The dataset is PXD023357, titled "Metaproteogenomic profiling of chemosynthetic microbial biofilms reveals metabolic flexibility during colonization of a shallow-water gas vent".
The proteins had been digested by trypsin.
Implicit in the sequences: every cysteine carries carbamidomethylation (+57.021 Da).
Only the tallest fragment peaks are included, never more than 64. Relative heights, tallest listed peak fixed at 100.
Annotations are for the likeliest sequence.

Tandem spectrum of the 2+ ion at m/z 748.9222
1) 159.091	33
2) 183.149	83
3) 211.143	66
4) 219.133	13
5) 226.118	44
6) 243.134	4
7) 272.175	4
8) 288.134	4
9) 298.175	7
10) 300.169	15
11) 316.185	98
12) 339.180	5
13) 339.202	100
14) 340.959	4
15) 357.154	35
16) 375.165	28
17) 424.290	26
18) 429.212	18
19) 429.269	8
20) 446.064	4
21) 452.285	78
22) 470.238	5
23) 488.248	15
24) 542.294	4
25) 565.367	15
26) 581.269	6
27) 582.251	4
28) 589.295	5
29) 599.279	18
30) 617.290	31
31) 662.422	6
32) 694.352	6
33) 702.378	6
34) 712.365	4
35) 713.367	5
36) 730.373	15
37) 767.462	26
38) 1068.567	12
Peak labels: 159.091 is imm(W) | 183.149 is int IP-CO | 211.143 is int IP | 219.133 is y2 | 226.118 is int PQ | 243.134 is int LE | 272.175 is int WL-CO | 288.134 is int TW | 298.175 is y3-H2O | 300.169 is int WL | 316.185 is y3 | 339.202 is int IPQ | 357.154 is b3-H2O | 375.165 is b3 | 429.212 is int WLE | 429.269 is y4 | 452.285 is int IPQL | 470.238 is b4-H2O | 488.248 is b4 | 542.294 is int WLEI | 589.295 is a5 | 599.279 is b5-H2O | 617.290 is b5 | 662.422 is int PQLLPL | 702.378 is a6 | 712.365 is b6-H2O | 730.373 is b6 | 767.462 is y7 | 1068.567 is b9
Rank 1: STWLEIPQLLPLS 0.99
Modified residues: none
Error: +0.8 ppm
Share of listed intensity explained: 91%
Measured neutral mass: 1495.830 Da
Order taken from the database: S1-W3, P7-L9, L12-S13